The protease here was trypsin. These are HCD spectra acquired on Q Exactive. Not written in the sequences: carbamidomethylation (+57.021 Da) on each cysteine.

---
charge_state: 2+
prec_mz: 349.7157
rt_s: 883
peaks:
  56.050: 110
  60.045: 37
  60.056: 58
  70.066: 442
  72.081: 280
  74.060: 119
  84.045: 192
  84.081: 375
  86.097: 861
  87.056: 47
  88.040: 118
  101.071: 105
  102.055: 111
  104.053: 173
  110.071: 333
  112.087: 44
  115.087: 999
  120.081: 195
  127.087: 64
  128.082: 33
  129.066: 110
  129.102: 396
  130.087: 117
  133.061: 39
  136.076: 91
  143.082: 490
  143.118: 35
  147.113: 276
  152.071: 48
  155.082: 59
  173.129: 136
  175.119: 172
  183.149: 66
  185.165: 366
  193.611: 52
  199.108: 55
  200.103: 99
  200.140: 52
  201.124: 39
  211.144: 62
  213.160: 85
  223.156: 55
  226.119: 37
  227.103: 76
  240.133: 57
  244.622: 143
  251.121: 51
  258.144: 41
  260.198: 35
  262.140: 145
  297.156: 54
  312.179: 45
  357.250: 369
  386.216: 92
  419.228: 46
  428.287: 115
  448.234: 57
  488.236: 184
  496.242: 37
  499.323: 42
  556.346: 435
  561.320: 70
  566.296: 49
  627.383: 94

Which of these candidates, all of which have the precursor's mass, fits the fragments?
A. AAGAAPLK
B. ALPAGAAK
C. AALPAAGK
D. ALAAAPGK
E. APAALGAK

Option A.

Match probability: 0.99
Peak annotations:
115.09 → a(2)
86.10 → imm. L/I
143.08 → b(2)
70.07 → imm. P
556.35 → y(6)
129.10 → y(1)-H2O
84.08 → imm. K-NH3
357.25 → y(3)
147.11 → y(1)
130.09 → y(1)-NH3
428.29 → y(4)
129.07 → internal AG
101.07 → internal AG-CO
200.10 → b(3)
627.38 → y(7)
183.15 → internal PL-CO
211.14 → internal PL
240.13 → internal AAP
297.16 → internal GAAP
499.32 → y(5)
260.20 → y(2)